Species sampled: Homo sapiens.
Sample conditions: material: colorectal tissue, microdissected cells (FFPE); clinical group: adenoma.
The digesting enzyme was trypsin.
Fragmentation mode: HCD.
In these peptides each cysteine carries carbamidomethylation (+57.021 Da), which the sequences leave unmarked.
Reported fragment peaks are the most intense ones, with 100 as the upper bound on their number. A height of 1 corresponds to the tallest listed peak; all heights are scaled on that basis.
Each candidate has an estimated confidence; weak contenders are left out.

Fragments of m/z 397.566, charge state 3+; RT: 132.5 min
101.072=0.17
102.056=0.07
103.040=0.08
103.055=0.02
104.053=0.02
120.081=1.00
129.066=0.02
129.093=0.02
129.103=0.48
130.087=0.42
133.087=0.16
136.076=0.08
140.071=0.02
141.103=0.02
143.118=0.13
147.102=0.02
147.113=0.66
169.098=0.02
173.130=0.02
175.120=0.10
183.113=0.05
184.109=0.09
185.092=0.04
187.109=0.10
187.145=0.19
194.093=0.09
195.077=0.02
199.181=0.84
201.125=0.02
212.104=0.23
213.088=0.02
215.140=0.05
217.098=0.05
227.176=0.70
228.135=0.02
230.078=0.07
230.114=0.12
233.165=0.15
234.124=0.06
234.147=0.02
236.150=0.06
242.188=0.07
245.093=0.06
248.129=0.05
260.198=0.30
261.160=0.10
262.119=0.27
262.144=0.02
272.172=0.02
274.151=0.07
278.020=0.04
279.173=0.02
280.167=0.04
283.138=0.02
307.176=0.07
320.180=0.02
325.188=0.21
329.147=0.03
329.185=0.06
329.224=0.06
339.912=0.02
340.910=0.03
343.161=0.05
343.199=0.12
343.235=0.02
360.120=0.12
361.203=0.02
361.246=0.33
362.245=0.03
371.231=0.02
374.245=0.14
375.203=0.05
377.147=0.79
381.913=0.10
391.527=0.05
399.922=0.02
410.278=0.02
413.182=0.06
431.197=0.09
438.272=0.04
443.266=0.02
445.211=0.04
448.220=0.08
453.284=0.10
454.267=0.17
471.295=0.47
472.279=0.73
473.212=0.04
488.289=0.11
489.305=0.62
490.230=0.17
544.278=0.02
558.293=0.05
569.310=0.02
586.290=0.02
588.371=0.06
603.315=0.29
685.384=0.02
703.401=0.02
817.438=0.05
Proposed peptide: LLFNDVQTLK
Confidence: 0.99
Mods: none | Intensity explained: 76% | Protein match: Plectin (PLEC, Q15149) | Protein positions: 588-597 | Species: Homo sapiens | Measured neutral mass: 1189.676 Da | Order not shown by the fragments: none
Fragment ions:
y1 147.113
y2 260.198
y3 361.246
y4 489.305
y5 588.371
y6 703.401
y7 817.438
b2 227.176
b3 374.245
b4 488.289
b5 603.315
y1-H2O 129.103
y1-NH3 130.087
y2-H2O 242.188
y3-H2O 343.235
y4-H2O 471.295
y4-NH3 472.279
y4-H2O^2+ 236.150
y6-H2O 685.384
y6-H2O^2+ 343.199
b5-NH3 586.290
a2 199.181
internal TL-CO 187.145
internal QT-H2O 212.104
internal TL 215.140
internal VQ 228.135
internal ND 230.078
internal QT 230.114
internal LF-CO 233.165
internal FN-CO 234.124
internal LF 261.160
internal FN 262.119
internal NDV 329.147
internal VQT 329.185
internal DVQ 343.161
internal LFN 375.203
internal FND 377.147
internal LFND 490.230
imm. Q 101.072
imm. F 120.081